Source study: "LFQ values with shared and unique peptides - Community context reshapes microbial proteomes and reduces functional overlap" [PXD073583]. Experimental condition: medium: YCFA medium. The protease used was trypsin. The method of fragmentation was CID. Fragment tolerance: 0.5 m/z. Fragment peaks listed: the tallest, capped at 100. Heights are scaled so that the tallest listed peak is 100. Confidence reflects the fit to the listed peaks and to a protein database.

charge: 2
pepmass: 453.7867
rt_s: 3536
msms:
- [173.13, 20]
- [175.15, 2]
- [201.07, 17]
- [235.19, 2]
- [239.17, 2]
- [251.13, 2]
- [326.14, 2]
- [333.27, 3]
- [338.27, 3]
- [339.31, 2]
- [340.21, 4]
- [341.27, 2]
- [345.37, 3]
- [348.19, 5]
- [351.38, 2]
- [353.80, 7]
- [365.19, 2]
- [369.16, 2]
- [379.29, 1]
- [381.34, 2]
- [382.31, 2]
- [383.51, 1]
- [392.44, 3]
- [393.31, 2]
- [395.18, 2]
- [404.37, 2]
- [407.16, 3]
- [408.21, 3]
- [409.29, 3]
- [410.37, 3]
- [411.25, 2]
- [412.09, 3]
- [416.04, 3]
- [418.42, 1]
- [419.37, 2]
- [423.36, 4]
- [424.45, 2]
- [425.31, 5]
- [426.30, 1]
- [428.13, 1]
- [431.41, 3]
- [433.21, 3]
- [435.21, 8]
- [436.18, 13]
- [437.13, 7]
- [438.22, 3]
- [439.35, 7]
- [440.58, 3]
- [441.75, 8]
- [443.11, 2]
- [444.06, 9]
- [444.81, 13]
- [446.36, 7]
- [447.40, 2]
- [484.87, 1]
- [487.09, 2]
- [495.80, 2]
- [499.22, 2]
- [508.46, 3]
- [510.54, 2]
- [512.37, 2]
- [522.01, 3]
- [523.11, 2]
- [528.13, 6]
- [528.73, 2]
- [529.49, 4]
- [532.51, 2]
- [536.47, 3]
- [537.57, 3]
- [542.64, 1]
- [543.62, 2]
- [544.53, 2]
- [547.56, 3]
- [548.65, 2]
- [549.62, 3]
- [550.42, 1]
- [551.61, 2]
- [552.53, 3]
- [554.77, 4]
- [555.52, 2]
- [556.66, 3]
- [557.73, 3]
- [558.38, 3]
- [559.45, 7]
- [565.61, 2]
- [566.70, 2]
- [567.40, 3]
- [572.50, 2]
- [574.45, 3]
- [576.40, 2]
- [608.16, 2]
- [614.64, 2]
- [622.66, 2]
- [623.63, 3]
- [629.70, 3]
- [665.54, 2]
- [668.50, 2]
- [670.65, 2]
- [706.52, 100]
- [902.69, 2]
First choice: SIFILVSK
ID confidence: probable, 95%
Chemical formula: C44H75N9O11; Protein: Glucose-6-phosphate isomerase (pgi, A0A1M5WR47); Residues: 206-213; Order not shown by the fragments: S1-I2, V6-K8
Peak assignments:
* 173.13 = a2
* 201.07 = b2
* 333.27 = y3
* 348.19 = b3
* 444.81 = precursor-H2O++
* 446.36 = y4
* 447.40 = y4 isotope
* 559.45 = y5
* 574.45 = b5
* 706.52 = y6